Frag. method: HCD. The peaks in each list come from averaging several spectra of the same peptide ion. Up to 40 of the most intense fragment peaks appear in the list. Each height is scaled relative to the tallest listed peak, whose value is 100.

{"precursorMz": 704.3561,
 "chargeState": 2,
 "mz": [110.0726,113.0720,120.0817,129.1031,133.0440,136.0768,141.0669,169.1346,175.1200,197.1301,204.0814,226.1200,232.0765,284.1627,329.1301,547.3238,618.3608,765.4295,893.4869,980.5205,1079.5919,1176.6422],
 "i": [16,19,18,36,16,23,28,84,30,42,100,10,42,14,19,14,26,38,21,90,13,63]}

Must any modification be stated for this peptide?
Yes. On the peptide: carbamidomethylation on C1.

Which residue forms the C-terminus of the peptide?
Arginine, i.e. R.

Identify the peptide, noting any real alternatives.
C(cam)APVSQFATLSAR (99%)

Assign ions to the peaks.
a2: 204.08
y9: 980.52
internal-PV-CO: 169.13
y11: 1176.64
internal-PV: 197.13
b2: 232.08
y7: 765.43
y1: 175.12
y6: 618.36
y8: 893.49
b3: 329.13
immonium F: 120.08
a1: 133.04
y5: 547.32
internal-PVS: 284.16
y10: 1079.59

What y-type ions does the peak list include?
y1, y5, y6, y7, y8, y9, y10 and y11.

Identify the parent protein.
Replication restart protein PriC (priC, P23862), residues 21 to 33.

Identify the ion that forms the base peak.
That peak, m/z 204.0814, is a2: the first 2 residues (CA), charge 1+, minus CO.